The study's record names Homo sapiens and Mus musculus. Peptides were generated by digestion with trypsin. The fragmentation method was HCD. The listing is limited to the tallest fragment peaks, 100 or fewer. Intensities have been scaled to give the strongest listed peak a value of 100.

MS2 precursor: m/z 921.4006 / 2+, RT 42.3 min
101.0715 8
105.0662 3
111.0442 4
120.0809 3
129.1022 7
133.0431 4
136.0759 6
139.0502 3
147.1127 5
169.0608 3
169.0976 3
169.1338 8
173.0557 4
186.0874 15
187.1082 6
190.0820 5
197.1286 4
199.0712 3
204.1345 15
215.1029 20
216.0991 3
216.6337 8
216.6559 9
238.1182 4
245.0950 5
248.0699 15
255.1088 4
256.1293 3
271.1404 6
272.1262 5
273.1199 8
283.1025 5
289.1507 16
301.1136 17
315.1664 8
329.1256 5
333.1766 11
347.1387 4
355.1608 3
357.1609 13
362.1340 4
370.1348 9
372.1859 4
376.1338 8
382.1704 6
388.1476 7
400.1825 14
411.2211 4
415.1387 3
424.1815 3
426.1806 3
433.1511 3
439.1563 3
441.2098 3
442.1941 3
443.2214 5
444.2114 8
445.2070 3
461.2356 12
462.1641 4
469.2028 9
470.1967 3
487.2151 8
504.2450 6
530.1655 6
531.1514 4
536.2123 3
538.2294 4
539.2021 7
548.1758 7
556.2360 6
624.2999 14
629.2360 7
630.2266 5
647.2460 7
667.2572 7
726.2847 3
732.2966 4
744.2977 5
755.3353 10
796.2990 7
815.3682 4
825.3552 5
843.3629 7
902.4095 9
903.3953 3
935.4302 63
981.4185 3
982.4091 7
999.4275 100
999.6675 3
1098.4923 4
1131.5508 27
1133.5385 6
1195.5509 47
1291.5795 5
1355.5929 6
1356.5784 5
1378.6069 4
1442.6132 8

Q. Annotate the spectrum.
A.
- 101.07: immonium Q
- 129.10: y1-H2O
- 133.04: immonium C(cam)
- 136.08: immonium Y
- 147.11: y1
- 169.13: internal PV-CO
- 173.06: internal DG
- 186.09: internal GQ
- 187.11: a2
- 197.13: internal PV
- 204.13: y2
- 215.10: b2
- 216.10: internal QS
- 245.10: internal PM(ox)
- 248.07: internal SC(cam)
- 255.11: internal GQS-H2O
- 272.13: b3
- 273.12: internal GQS
- 301.11: internal DGQ
- 315.17: y3-H2O
- 333.18: y3
- 357.16: internal C(cam)PV
- 372.19: a4
- 376.13: internal PM(ox)M
- 382.17: b4-H2O
- 388.15: internal DGQS
- 400.18: b4
- 433.15: internal GQSC(cam)
- 443.22: y4-H2O
- 444.21: y4-NH3
- 461.24: y4
- 469.20: b5-H2O
- 487.22: b5
- 539.20: internal PM(ox)MY
- 624.30: y5
- 629.24: b6-H2O
- 647.25: b6
- 667.26: internal PM(ox)MYQ
- 726.28: b7-H2O
- 744.30: b7
- 755.34: y6
- 796.30: internal PM(ox)MYQE
- 815.37: a8
- 825.36: b8-H2O
- 843.36: b8
- 935.43: y8-CH4SO
- 981.42: y8-H2O
- 982.41: y8-NH3
- 999.43: y8
- 1098.49: y9
- 1131.55: y10-CH4SO
- 1195.55: y10
- 1291.58: y11-CH4SO
- 1378.61: y12-CH4SO
- 1442.61: y12

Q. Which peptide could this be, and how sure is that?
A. VDGQSC(cam)PVPM(ox)MYQEGK
Match confidence: high
Also possible: VDGQSC(cam)PVPMM(ox)YQEGK (very low)
The site of the modification is ambiguous.

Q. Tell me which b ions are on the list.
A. b2, b3, b4, b5, b6, b7 and b8.